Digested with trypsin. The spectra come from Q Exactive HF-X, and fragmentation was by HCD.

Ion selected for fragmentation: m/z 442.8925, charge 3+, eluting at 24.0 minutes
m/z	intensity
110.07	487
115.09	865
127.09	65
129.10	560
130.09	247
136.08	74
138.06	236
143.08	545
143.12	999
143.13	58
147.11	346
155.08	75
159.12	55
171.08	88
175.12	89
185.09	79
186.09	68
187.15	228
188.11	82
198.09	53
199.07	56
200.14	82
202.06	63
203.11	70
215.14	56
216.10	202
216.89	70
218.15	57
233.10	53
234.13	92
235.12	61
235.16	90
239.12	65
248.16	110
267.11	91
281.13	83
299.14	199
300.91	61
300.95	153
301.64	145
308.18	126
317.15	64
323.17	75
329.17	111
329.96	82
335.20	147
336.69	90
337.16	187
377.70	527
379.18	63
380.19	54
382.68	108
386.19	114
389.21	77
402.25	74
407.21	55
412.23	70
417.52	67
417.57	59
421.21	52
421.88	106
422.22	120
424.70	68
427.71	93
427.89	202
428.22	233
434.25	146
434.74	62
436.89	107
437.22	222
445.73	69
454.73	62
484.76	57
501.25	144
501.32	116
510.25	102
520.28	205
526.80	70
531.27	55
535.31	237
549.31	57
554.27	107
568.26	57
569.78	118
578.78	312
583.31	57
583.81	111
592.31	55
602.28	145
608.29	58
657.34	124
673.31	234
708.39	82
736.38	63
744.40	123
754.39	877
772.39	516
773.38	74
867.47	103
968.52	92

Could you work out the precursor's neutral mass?
That works out to 1325.656 Da: (m/z − 1.00728) × 3.

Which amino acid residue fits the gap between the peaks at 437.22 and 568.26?
Difference 131.04, in line with methionine (M) (residue mass 131.04).

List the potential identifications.
[Carbamidomethyl]-LHEMSHTVSTK [85%]

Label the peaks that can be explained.
imm. H 110.07
y1-H2O 129.10
y1-NH3 130.09
a1 143.12
y1 147.11
y2 248.16
b2 308.18
y3 335.20
y6++ 336.69
y10+++ 386.19
TVST internal 389.21
precursor-H2O+++ 436.89
b3 437.22
y8++ 445.73
y9-H2O++ 501.25
y9++ 510.25
y5 535.31
b4 568.26
y10-H2O++ 569.78
y10++ 578.78